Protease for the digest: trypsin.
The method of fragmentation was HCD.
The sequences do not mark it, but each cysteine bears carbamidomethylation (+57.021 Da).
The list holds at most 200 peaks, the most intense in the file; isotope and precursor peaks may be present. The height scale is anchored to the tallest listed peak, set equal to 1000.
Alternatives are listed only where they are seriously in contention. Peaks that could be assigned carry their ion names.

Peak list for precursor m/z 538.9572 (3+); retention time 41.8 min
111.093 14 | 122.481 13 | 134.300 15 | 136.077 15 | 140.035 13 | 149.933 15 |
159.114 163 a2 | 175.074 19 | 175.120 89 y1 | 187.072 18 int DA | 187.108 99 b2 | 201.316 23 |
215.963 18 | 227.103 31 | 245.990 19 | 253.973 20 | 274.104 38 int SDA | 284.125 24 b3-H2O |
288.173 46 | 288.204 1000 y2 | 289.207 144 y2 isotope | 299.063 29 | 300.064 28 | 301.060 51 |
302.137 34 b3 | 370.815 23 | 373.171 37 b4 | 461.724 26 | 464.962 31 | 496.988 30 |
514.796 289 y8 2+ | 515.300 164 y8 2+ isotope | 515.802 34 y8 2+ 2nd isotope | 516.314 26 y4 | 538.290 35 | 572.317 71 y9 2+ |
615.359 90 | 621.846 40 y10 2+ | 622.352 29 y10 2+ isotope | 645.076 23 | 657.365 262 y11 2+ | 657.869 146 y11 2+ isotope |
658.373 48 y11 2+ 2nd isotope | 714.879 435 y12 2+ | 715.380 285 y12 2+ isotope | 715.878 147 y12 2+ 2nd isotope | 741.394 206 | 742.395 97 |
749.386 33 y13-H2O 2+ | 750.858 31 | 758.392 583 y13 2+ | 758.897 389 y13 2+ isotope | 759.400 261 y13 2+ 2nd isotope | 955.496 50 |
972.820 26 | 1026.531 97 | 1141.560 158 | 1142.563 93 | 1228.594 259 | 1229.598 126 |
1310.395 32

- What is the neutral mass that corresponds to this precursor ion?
  1613.850 Da, where the mass equals 3 times (m/z − 1.00728).

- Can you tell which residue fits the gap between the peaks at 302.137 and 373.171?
  Gap 71.034: alanine (A), residue mass 71.037.

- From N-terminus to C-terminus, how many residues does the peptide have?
  The peptide is 14 residues long.

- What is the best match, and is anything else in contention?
    VSDAVDVRQELDLR - 99%

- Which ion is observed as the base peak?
  You are looking at y2 at m/z 288.204, which corresponds to the last 2 residues (LR), charge 1+.

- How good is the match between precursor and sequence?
  Calculated m/z: 538.9530; error: +7.7 ppm.

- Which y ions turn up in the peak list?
  y1, y2, y4, y8, y9, y10, y11, y12 and y13.

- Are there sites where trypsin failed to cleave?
  The peptide has 1, after R8.